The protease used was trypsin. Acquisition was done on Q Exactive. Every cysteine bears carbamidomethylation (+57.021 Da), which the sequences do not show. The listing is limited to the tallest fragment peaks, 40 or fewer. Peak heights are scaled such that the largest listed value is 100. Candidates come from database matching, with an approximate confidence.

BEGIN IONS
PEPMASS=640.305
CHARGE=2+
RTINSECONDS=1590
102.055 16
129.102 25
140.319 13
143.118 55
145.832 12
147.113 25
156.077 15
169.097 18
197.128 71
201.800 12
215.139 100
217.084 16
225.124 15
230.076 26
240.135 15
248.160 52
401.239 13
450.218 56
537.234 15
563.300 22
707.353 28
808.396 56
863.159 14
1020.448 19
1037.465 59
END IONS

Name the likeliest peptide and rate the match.
ELDNTGSLSDTK
Confidence in the match: confident

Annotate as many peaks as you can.
215.139 -> a2, 1037.465 -> y10, 808.396 -> y8, 450.218 -> y4, 248.160 -> y2, 707.353 -> y7, 230.076 -> internal DN, 147.113 -> y1, 129.102 -> y1-H2O, 563.300 -> y5, 1020.448 -> y10-NH3, 102.055 -> a1, 225.124 -> b2-H2O

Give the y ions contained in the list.
y1, y2, y4, y5, y7, y8 and y10.

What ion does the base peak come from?
Peak m/z 215.139 -> a2: the first 2 residues (EL), charge 1+, minus CO.

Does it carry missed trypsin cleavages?
Missed sites: 0.

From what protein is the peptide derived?
Repressor (BKP66_02380, A0AAP7NAS1), residues 39 to 50 (other genes whose proteins hold it: 1).